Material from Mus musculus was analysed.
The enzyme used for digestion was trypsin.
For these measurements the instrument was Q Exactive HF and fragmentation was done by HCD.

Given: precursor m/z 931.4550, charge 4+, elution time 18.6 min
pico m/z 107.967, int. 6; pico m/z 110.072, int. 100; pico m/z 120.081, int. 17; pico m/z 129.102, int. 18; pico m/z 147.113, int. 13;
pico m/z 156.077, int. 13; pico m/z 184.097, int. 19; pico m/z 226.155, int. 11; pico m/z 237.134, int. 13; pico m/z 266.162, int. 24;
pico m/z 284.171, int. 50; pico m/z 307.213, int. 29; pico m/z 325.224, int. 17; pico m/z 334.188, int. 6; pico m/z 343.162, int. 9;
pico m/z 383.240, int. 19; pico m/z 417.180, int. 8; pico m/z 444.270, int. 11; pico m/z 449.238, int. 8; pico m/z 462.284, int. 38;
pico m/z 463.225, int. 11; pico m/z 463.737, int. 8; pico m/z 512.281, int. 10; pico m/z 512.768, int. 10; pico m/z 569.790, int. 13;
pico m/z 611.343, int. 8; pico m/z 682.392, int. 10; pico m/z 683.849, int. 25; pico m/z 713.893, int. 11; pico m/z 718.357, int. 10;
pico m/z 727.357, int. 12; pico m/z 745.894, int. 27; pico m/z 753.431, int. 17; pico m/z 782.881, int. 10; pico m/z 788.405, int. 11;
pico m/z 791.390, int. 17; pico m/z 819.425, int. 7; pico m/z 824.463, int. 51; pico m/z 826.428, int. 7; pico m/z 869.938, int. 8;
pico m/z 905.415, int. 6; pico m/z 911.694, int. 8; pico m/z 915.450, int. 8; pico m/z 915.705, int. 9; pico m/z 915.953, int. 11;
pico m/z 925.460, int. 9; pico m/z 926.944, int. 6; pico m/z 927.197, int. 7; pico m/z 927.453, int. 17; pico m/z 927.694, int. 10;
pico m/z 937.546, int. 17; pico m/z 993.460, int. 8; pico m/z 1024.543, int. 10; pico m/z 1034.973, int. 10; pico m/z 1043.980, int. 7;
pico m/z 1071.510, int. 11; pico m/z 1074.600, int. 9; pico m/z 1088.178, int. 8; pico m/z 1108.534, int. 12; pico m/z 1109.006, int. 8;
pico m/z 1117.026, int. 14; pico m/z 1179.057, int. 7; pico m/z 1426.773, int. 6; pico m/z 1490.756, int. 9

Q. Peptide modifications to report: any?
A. Yes. Modification(s): succinylation on K11 and oxidation on M23.

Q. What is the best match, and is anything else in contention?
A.
1) KPVHPNDHVNK(succ)SQSSNDTFPTAM(ox)HIAAAVEVHK: 99%

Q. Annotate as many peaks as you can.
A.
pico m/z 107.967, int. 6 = ?; pico m/z 110.072, int. 100 = Imm-H; pico m/z 120.081, int. 17 = Imm-F; pico m/z 129.102, int. 18 = y(1)-H2O; pico m/z 147.113, int. 13 = y(1);
pico m/z 156.077, int. 13 = ?; pico m/z 184.097, int. 19 = ?; pico m/z 226.155, int. 11 = b(2); pico m/z 237.134, int. 13 = internal VH; pico m/z 266.162, int. 24 = y(2)-H2O;
pico m/z 284.171, int. 50 = y(2); pico m/z 307.213, int. 29 = b(3)-H2O; pico m/z 325.224, int. 17 = b(3); pico m/z 334.188, int. 6 = internal PVH; pico m/z 343.162, int. 9 = internal NK(succ);
pico m/z 383.240, int. 19 = y(3); pico m/z 417.180, int. 8 = internal PTAM(ox); pico m/z 444.270, int. 11 = b(4)-H2O; pico m/z 449.238, int. 8 = ?; pico m/z 462.284, int. 38 = b(4);
pico m/z 463.225, int. 11 = ?; pico m/z 463.737, int. 8 = ?; pico m/z 512.281, int. 10 = y(4); pico m/z 512.768, int. 10 = b(9)++; pico m/z 569.790, int. 13 = b(10)++;
pico m/z 611.343, int. 8 = y(5); pico m/z 682.392, int. 10 = y(6); pico m/z 683.849, int. 25 = b(11)++; pico m/z 713.893, int. 11 = y(14)-CH4SO++; pico m/z 718.357, int. 10 = b(12)-H2O++;
pico m/z 727.357, int. 12 = b(12)++; pico m/z 745.894, int. 27 = y(14)++; pico m/z 753.431, int. 17 = y(7); pico m/z 782.881, int. 10 = b(13)-NH3++; pico m/z 788.405, int. 11 = b(7);
pico m/z 791.390, int. 17 = b(13)++; pico m/z 819.425, int. 7 = y(15)++; pico m/z 824.463, int. 51 = y(8); pico m/z 826.428, int. 7 = ?; pico m/z 869.938, int. 8 = y(16)++;
pico m/z 905.415, int. 6 = ?; pico m/z 911.694, int. 8 = ?; pico m/z 915.450, int. 8 = p-CH4SO++++; pico m/z 915.705, int. 9 = p-CH4SO++++ M+1; pico m/z 915.953, int. 11 = p-CH4SO++++ M+2;
pico m/z 925.460, int. 9 = b(8); pico m/z 926.944, int. 6 = p-H2O++++; pico m/z 927.197, int. 7 = p-NH3++++; pico m/z 927.453, int. 17 = y(17)++; pico m/z 927.694, int. 10 = ?;
pico m/z 937.546, int. 17 = y(9); pico m/z 993.460, int. 8 = ?; pico m/z 1024.543, int. 10 = b(9); pico m/z 1034.973, int. 10 = b(18)-NH3++; pico m/z 1043.980, int. 7 = ?;
pico m/z 1071.510, int. 11 = y(20)++; pico m/z 1074.600, int. 9 = y(10); pico m/z 1088.178, int. 8 = ?; pico m/z 1108.534, int. 12 = ?; pico m/z 1109.006, int. 8 = ?;
pico m/z 1117.026, int. 14 = b(19)++; pico m/z 1179.057, int. 7 = y(22)++; pico m/z 1426.773, int. 6 = y(14)-CH4SO; pico m/z 1490.756, int. 9 = y(14)

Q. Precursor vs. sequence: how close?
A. The error is +0.1 ppm relative to the theoretical m/z of 931.4550.

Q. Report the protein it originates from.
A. Fumarate hydratase, mitochondrial (Fh, P97807), residues 170 to 202.